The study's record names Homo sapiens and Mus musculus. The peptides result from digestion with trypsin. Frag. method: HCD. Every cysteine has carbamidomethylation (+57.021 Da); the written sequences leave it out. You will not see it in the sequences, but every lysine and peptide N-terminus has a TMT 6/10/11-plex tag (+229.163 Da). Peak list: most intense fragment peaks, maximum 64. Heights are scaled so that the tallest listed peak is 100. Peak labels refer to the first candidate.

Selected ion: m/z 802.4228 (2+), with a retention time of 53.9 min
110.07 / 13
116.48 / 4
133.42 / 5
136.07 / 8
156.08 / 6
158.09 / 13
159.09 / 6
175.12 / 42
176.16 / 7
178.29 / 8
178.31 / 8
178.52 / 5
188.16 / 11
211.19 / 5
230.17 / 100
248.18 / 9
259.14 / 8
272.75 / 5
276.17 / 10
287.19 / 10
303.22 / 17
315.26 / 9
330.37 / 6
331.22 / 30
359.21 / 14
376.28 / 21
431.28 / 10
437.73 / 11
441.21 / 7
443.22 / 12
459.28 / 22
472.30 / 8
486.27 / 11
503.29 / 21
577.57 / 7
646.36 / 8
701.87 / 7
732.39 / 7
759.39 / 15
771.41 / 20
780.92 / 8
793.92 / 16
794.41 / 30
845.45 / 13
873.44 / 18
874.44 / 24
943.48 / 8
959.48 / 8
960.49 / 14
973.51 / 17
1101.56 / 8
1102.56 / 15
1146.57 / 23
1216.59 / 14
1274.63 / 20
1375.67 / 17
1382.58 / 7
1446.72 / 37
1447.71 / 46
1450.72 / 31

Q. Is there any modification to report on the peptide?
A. Negative.

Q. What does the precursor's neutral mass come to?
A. From (m/z − 1.00728) × 2 we get 1602.831 Da.

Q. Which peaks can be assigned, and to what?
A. y1 +R 175.12; y2 +T 276.17; y4 +NL 503.29; y7 +NVE 845.45; y8 +N 959.48; b1 +T 331.22; b2 +Q 459.28; b4 +WN 759.39; b5 +N 873.44; b7 +VE 1101.56; y1-NH3 158.09; y2-NH3 259.14; y4-NH3 486.27; a1 303.22; a2 431.28; precursor-NH3++ 793.92; imm. W 159.09; whole tag 230.17

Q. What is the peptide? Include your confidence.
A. TQWNNVENLTR
Probability: 99%

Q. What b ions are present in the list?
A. b1, b2, b4, b5 and b7.